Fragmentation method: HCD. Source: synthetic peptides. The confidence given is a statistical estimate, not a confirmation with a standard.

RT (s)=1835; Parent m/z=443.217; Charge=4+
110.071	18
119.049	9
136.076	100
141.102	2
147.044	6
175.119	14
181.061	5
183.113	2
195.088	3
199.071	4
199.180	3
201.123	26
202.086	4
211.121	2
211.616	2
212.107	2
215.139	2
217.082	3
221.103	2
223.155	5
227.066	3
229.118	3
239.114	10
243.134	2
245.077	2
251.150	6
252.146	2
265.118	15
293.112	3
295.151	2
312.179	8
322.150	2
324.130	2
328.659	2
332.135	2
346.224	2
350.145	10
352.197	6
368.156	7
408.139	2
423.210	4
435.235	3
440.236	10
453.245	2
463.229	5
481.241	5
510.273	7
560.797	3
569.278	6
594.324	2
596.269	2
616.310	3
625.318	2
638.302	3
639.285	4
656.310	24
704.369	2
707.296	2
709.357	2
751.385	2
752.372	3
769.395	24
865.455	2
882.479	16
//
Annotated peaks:
  175.119 y1 +R
  312.179 y2 +H
  440.236 y3 +Q
  569.278 y4 +E
  656.310 y5 +S
  328.659 y5++
  769.395 y6 +L
  882.479 y7 +L
  510.273 y8++ +H
  560.797 y9++ +T
  625.318 y10++ +E
  293.112 b2 +YE
  408.139 b3 +D
  295.151 y2-NH3
  423.210 y3-NH3
  212.107 y3-NH3++
  638.302 y5-H2O
  639.285 y5-NH3
  751.385 y6-H2O
  752.372 y6-NH3
  865.455 y7-NH3
  616.310 y10-H2O++
  265.118 a2
  183.113 internal-LS-H2O
  199.071 internal-SE-H2O
  201.123 internal-LS
  211.121 internal-TH-CO
  215.139 internal-LE-CO
  217.082 internal-SE
  221.103 internal-TH-H2O
  223.155 internal-HL-CO
  227.066 internal-ED-H2O
  229.118 internal-DL
  239.114 internal-TH
  243.134 internal-LE
  245.077 internal-ED
  251.150 internal-HL
  350.145 internal-ETH-H2O
  352.197 internal-THL
  368.156 internal-ETH
  481.241 internal-LETH
  110.071 immonium H
  136.076 immonium Y
Sequence: YEDLETHLLSEQHR [99%]
Modifications: none
Matched intensity: 85%
Bonds covered: 12 of 13